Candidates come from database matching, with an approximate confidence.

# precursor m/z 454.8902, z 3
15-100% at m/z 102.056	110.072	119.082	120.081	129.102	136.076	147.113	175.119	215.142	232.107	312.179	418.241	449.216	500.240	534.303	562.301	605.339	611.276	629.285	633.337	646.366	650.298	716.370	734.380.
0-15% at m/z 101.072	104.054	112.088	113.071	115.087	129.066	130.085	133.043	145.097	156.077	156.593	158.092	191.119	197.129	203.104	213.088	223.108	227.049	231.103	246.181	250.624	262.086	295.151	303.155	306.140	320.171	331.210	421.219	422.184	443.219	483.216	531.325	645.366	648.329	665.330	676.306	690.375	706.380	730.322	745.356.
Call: YRELATEGMHR [high, 99%]
Modifications: none; Calculated mass: 1361.6510 Da; Error: -1.6 ppm; Matched intensity: 55%; Protein: Leucine--tRNA ligase, cytoplasmic (Lars1, Q5PPJ6); Location: 837-847; Precursor neutral mass: 1361.649 Da; Residues the ladder does not order: Y1-R2
What each peak is: 175.119 -> y1, 312.179 -> y2, 156.593 -> y2(2+), 443.219 -> y3, 500.240 -> y4, 250.624 -> y4(2+), 629.285 -> y5, 320.171 -> b2, 449.216 -> b3, 562.301 -> b4, 633.337 -> b5, 734.380 -> b6, 158.092 -> y1-NH3, 295.151 -> y2-NH3, 483.216 -> y4-NH3, 611.276 -> y5-H2O, 306.140 -> y5-H2O(2+), 716.370 -> b6-H2O, 421.219 -> a3, 534.303 -> a4, 605.339 -> a5, 102.056 -> E immonium, 104.054 -> M immonium, 110.072 -> H immonium, 112.088 -> R-NH3 immonium, 136.076 -> Y immonium

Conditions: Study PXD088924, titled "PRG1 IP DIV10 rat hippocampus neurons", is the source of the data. The sample analysed here came from Rattus norvegicus. Sample conditions: material: primary hippocampal neurons, immunoprecipitate; time: 10 days in vitro. Proteins were cut into peptides with trypsin. MS instrument: Q Exactive HF-X. The peak lists were processed by MaxQuant, which moves fragments of known charge to their 1+ m/z.